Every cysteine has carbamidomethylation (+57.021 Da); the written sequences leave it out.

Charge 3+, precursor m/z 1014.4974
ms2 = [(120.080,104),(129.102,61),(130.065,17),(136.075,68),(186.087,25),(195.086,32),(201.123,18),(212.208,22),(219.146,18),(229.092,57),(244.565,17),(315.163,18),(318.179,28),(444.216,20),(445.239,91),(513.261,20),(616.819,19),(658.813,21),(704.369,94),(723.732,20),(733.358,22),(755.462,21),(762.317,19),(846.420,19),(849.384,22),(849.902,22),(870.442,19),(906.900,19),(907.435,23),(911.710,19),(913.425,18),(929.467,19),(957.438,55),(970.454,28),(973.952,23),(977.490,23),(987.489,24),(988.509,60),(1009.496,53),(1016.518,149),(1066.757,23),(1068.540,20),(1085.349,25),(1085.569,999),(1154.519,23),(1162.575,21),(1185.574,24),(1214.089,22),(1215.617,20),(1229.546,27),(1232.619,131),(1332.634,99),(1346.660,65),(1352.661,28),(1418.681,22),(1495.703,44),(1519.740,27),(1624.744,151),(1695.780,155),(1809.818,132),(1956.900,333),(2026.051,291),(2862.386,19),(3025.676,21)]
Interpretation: GHNCPK(+68.03)PVLNFYEANFPANVMDVIAR, probability 40%
Interpreted peaks: 120.080 = imm F; 136.075 = imm Y; 186.087 = int. AN; 195.086 = b2; 616.819 = y11++; 704.369 = y6; 988.509 = y9; 1068.540 = y10-NH3; 1085.569 = y10; 1185.574 = b10; 1215.617 = y11-NH3; 1332.634 = b11; 1495.703 = b12; 1624.744 = b13; 1695.780 = b14; 1809.818 = b15; 1956.900 = b16

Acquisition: Species listed for the study: Homo sapiens and Mus musculus. Experimental condition: method: HCD, Orbitrap MS/MS peak list (MaxQuant). The sample was digested using trypsin. These are deconvoluted peaks, so an ion of higher charge, the precursor included, can appear at its 1+ m/z.